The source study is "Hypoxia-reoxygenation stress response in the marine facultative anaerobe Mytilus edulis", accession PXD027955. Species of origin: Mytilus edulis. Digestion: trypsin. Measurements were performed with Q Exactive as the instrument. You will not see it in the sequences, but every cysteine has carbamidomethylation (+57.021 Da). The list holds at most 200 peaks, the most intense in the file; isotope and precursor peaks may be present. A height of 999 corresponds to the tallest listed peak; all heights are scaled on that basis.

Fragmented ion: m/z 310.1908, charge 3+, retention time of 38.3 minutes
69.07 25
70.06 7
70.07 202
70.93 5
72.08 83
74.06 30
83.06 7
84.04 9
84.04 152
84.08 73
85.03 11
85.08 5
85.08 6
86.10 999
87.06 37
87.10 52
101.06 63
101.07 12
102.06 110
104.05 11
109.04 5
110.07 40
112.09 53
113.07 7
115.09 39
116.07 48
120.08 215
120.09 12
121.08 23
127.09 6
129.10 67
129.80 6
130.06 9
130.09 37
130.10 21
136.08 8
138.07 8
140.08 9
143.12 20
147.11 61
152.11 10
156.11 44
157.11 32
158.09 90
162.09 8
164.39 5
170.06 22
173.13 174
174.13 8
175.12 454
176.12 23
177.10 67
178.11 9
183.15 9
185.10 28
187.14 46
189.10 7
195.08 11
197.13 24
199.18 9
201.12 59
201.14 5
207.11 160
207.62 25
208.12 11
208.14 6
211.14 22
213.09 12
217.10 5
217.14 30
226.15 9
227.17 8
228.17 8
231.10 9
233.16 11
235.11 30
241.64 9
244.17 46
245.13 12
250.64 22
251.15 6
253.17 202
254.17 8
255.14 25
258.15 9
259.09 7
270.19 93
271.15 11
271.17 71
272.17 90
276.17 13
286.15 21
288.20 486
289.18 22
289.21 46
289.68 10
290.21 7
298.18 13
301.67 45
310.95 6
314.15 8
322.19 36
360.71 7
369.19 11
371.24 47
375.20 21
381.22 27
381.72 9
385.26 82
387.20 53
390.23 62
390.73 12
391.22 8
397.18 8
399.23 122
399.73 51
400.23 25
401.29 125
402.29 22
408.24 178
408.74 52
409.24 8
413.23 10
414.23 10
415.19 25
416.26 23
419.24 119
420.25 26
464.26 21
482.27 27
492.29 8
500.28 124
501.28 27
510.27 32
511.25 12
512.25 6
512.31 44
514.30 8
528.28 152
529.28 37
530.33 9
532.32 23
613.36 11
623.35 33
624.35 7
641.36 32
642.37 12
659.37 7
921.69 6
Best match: LREELLR
Conf.: uncertain
Other possibilities: LREELIR (uncertain)
I/L variants: identical fragment masses.
Peaks accounted for, taking the likeliest candidate: 86.10 Imm-L/I, 288.20 y2, 175.12 y1, 253.17 b2-NH3, 408.24 y6^2+, 84.04 Imm-E-H2O, 528.28 b4, 401.29 y3, 500.28 a4, 399.23 b3, 102.06 Imm-E, 270.19 b2, 158.09 y1-NH3, 271.17 y2-NH3, 112.09 Imm-R-NH3, 408.74 y6^2+ iso1, 87.10 Imm-L/I iso1, 399.73 y6-NH3^2+, 371.24 a3, 289.21 y2 iso1, 512.31 y4-H2O, 529.28 b4 iso1, 623.35 b5-H2O, 510.27 b4-H2O, 641.36 b5, 157.11 y1-H2O, 381.22 b3-H2O, 501.28 a4 iso1, 400.23 y6-NH3^2+ iso1, 415.19 internal-REE, 176.12 y1 iso1, 402.29 y3 iso1, 286.15 internal-RE, 511.25 b4-NH3, 530.33 y4, 199.18 internal-LL-CO, 231.10 internal-EE-CO, 258.15 internal-RE-CO, 409.24 y6^2+ iso2, 254.17 b2-NH3 iso1, 227.17 internal-LL, 397.18 internal-REE-H2O, 259.09 internal-EE, 659.37 y5, 624.35 b5-H2O iso1, 512.25 b4-NH3 iso1, 127.09 b2-NH3^2+